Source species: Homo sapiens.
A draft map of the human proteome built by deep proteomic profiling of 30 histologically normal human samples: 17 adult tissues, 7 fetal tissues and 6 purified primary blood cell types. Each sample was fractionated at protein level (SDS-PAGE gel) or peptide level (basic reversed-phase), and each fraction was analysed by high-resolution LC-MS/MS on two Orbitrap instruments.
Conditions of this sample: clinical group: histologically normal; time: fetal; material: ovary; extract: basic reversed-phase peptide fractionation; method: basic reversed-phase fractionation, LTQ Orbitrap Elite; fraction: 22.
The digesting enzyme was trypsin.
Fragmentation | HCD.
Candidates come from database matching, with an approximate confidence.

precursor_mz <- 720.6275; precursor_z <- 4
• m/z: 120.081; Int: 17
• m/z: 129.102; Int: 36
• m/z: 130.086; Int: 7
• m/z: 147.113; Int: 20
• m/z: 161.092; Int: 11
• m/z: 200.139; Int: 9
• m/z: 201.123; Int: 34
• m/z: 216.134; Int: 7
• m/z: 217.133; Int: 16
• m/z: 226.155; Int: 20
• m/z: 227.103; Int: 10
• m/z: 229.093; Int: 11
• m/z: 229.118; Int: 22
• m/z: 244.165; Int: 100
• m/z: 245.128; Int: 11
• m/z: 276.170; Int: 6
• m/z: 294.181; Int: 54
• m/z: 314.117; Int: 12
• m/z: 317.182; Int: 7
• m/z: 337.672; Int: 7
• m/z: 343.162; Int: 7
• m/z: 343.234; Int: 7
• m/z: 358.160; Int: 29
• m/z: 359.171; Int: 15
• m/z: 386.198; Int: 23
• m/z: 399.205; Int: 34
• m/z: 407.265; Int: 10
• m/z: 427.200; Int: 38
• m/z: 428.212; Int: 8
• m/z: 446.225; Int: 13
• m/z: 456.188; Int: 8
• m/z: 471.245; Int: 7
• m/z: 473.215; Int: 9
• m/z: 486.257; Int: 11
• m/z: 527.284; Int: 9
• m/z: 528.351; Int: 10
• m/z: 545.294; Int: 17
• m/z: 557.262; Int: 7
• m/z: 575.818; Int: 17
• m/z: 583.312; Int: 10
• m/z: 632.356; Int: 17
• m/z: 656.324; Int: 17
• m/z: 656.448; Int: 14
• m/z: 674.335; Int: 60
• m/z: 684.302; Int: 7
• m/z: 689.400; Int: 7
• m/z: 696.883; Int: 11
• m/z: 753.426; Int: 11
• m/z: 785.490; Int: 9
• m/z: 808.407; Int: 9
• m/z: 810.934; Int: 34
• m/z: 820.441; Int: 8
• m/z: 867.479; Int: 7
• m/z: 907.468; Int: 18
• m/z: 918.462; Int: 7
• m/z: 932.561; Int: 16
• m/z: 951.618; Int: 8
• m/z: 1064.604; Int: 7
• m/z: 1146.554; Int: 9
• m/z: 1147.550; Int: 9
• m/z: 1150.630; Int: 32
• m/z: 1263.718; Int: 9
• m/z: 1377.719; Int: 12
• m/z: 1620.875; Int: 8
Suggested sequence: TSKEVEPFNNIDIEISMFEKGKVPK (confidence 99%)
Chemical formula: C129H207N31O41S
Calculated mass: 2878.4786 Da
Share of listed intensity explained: 75%
Protein: Structural maintenance of chromosomes flexible hinge domain-containing protein 1 (SMCHD1, A6NHR9)
Observed mass: 2878.481 Da
Residues the ladder does not order: T1-K3, S16-M17, G21-K22
Fragment assignments:
ion	m/z
imm F	120.081
y1-H2O	129.102
y1-NH3	130.086
y1	147.113
a2	161.092
internal-IS	201.123
internal-SK	216.134
internal-PF-CO	217.133
y2-H2O	226.155
internal-EP	227.103
internal-NN	229.093
internal-EV	229.118
y2	244.165
internal-PF	245.128
b3	317.182
b6^2	337.672
internal-NID	343.162
y3	343.234
internal-EVE	358.160
internal-PFN	359.171
b7^2	386.198
b4-H2O	428.212
b4	446.225
internal-IDIE	471.245
internal-PFNN	473.215
internal-KEVE	486.257
b5-H2O	527.284
y5	528.351
b5	545.294
y10^2	575.818
y11^2	632.356
b6-H2O	656.324
y6	656.448
b6	674.335
y12^2	696.883
y13^2	753.426
y7	785.490
y14^2	810.934
y15^2	867.479
b8	918.462
y8	932.561
b10	1146.554
b10 isotope	1147.550
y10	1150.630
y11	1263.718
y14	1620.875